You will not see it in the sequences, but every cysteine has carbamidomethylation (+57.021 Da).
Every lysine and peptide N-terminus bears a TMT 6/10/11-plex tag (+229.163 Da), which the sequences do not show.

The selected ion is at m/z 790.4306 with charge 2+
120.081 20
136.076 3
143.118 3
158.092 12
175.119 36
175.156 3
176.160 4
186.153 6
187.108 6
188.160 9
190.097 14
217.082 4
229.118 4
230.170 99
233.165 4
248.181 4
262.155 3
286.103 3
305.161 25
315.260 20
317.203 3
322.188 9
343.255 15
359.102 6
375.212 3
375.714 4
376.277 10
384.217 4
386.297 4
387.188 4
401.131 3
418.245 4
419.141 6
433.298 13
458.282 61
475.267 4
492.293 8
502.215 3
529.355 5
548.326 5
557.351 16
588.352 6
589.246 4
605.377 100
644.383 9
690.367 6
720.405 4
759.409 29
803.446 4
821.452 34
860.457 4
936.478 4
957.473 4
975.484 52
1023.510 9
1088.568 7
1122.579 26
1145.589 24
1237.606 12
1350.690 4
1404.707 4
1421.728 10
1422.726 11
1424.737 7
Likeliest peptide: IDVSDTDLGIFR [very strong]
PTMs: only the fixed ones | Chemical formula: C67[13C]4H115N16[15N]O23 | Calculated mass: 1578.8456 Da | Precursor error: +0.6 ppm | Source protein: SID1 transmembrane family member 1 (Sidt1, Q6Q3F5) | Protein's organism: Rattus norvegicus | Residues the ladder does not order: none
Annotation: {"y1": 175.12, "y2": 322.19, "y4": 492.29, "y5": 605.38, "y6": 720.41, "y7": 821.45, "y8": 936.48, "y9": 1023.51, "y10": 1122.58, "y11": 1237.61, "b1": 343.26, "b2": 458.28, "b3": 557.35, "b4": 644.38, "b5": 759.41, "b6": 860.46, "b7": 975.48, "b8": 1088.57, "b9": 1145.59, "y1-NH3": 158.09, "y2-NH3": 305.16, "y3-NH3": 418.25, "y4-NH3": 475.27, "y5-NH3": 588.35, "y7-H2O": 803.45, "b7-H2O": 957.47, "a1": 315.26, "a3": 529.36, "int VS": 187.11, "int DT": 217.08, "int DL": 229.12, "int TDLG": 387.19, "int SDTD": 419.14, "F immonium": 120.08, "whole tag": 230.17}

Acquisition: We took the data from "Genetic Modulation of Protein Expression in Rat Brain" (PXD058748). The sample was prepared from Rattus norvegicus. The sample: material: whole brain. The proteins were cleaved with trypsin. The measurements used Orbitrap Fusion as the mass spectrometer and HCD for fragmentation.